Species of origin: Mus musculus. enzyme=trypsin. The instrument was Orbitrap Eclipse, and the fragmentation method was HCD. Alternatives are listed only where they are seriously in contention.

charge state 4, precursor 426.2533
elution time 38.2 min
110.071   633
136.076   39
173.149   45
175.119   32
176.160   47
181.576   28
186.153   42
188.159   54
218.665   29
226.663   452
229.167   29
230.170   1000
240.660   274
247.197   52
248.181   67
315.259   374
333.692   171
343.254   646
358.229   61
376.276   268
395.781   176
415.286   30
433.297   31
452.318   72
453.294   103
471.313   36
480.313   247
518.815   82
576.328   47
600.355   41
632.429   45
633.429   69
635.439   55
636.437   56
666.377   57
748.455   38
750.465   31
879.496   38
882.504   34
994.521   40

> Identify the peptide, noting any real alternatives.
* (+229.16)-IHADMDGK(+229.16)K(+229.16) - 98%

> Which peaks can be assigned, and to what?
imm. H (110.071), cleaved tag (230.170), b2^2+ (240.660), a1 (315.259), b4^2+ (333.692), b1 (343.254), y1 (376.276), y3^2+ (395.781), internal GK(+229.16) (415.286), a2 (452.318), y4^2+ (453.294), b2 (480.313), y5^2+ (518.815), y6^2+ (576.328), b4 (666.377)

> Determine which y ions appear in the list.
y1, y3, y4, y5 and y6.

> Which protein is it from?
PH and SEC7 domain-containing protein 3 (Psd3, Q2PFD7), residues 785 to 793.

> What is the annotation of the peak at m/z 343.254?
The m/z 343.254 peak is b1, meaning the first residue (I), charge 1+.